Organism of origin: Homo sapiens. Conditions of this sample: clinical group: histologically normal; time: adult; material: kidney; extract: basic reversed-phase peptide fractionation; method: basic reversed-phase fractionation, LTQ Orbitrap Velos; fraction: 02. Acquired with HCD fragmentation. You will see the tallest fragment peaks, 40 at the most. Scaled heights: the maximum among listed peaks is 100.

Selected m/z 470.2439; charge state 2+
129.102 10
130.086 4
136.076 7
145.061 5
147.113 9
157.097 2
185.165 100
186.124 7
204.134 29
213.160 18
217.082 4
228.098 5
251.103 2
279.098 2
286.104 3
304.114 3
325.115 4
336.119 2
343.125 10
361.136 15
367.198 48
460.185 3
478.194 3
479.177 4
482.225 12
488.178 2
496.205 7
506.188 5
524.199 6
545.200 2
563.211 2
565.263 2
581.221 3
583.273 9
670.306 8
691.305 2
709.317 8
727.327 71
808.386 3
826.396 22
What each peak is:
y1 +K: 147.113
y2 +G: 204.134
y3 +Y: 367.198
y4 +D: 482.225
y5 +T: 583.273
y6 +S: 670.306
y7 +G: 727.327
y8 +V: 826.396
b2 +IV: 213.160
y1-H2O: 129.102
y1-NH3: 130.086
y2-H2O: 186.124
y5-H2O: 565.263
y7-H2O: 709.317
y8-H2O: 808.386
a2: 185.165
int(GS): 145.061
int(VG): 157.097
int(TD): 217.082
int(DY-CO): 251.103
int(DY): 279.098
int(STD-H2O): 286.104
int(STD): 304.114
int(DYG): 336.119
int(GSTD): 361.136
Imm-Y: 136.076
Top hit: IVGSTDYGK
ID confidence: secure
Other possibilities: none
Modifications: none | Chemical formula: C41H66N10O15 | Error: +2.5 ppm | Taxon: Homo sapiens | Order taken from the database: none